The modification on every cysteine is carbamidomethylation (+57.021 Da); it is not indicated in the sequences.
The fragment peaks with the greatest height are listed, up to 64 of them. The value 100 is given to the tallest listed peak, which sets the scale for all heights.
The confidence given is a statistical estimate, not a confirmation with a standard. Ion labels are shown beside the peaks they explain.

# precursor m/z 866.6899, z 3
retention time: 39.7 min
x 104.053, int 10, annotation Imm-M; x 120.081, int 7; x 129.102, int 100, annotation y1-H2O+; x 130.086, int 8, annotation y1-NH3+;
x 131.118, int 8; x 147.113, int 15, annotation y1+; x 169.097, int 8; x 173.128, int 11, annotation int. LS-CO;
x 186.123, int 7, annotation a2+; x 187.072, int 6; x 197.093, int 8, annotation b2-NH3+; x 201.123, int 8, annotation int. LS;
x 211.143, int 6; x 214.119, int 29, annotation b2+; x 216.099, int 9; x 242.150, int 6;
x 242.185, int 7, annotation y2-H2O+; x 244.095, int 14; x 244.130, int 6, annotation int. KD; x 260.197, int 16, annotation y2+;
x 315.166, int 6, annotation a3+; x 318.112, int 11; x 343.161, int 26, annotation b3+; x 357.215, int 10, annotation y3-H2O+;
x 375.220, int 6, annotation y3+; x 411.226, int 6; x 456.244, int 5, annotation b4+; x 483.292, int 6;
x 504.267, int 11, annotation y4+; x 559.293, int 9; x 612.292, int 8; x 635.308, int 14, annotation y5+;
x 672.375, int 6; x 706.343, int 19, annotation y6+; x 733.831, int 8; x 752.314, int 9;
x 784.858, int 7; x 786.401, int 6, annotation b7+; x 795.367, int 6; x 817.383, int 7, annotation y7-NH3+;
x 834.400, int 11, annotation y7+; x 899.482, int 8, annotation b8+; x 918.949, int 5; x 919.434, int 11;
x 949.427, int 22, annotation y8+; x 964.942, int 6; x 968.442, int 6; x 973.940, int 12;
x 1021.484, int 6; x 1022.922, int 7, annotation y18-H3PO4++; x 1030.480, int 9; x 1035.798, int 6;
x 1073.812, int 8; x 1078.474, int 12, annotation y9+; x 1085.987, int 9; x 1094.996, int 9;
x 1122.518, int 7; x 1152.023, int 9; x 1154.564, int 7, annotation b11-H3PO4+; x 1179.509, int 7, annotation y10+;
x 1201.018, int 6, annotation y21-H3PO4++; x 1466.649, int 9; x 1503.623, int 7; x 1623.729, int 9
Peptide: VNELSKDIGS(+79.97)ES(+79.97)TEDQAMEDIK
Assignment confidence: 0.85
Other candidates: VNELSKDIGS(+79.97)EST(+79.97)EDQAMEDIK [0.10]
The peaks do not settle the modification site.
Elemental formula: C99H166N26O49P2S
Calculated monoisotopic mass: 2597.0493 Da
Precursor error: -0.5 ppm
Share of listed intensity explained: 61%
Species: Bos taurus

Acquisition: This one is from Homo sapiens. Sample conditions: strain: HEK293; material: immunoprecipitated FLAG-DVL3 gel band from cells; genotype: FLAG-DVL3 overexpression; extract: TiO2 phosphopeptide enrichment; method: nanoLC-MS/MS DDA HCD, 65 min gradient. Digested with trypsin. The technique used to fragment the peptides was HCD.